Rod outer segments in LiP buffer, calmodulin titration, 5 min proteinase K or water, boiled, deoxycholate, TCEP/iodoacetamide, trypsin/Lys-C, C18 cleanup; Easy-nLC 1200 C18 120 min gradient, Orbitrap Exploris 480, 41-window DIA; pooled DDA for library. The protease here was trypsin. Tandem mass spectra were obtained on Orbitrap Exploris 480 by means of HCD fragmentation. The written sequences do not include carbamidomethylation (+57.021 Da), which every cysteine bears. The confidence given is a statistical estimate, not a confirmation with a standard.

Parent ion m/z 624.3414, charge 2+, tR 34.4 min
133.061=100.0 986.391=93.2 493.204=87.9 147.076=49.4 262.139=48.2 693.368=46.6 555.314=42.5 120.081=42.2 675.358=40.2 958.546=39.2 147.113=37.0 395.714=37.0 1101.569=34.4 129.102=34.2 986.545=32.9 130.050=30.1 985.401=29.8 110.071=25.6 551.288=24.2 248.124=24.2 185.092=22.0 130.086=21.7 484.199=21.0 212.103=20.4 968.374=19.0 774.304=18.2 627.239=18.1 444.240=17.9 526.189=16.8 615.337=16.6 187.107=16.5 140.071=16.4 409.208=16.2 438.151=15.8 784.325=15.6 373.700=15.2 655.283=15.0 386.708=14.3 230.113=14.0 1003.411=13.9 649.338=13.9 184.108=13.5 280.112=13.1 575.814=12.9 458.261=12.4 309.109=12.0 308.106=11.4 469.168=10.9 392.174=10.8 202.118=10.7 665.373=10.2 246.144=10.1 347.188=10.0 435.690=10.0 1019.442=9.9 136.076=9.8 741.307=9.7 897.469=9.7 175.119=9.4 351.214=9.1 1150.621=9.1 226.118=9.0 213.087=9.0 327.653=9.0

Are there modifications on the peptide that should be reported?
No.

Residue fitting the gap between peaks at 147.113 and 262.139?
Delta = 115.026; match: aspartate (D) (residue mass 115.027).

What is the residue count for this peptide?
Residue count: 12.

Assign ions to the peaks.
129.102: y1-H2O, 130.086: y1-NH3, 147.113: y1, 262.139: y2, 347.188: b7++, 351.214: b3, 386.708: b8-H2O++, 395.714: b8++, 409.208: internal-PPVD, 444.240: b9++, 458.261: y4, 551.288: b11++, 555.314: y5, 575.814: y11++, 615.337: precursor-H2O++, 665.373: a7, 675.358: b7-H2O, 693.368: b7, 897.469: y9, 958.546: a10, 986.545: b10, 1101.569: b11, 1150.621: y11

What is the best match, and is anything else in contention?
PPRPSGTPPVDK, probability 99%

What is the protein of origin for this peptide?
Microtubule-associated protein 4 (MAP4, P36225), residues 841 to 852.

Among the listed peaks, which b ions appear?
b3, b7, b8, b9, b10 and b11.

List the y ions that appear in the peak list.
y1, y2, y4, y5, y9 and y11.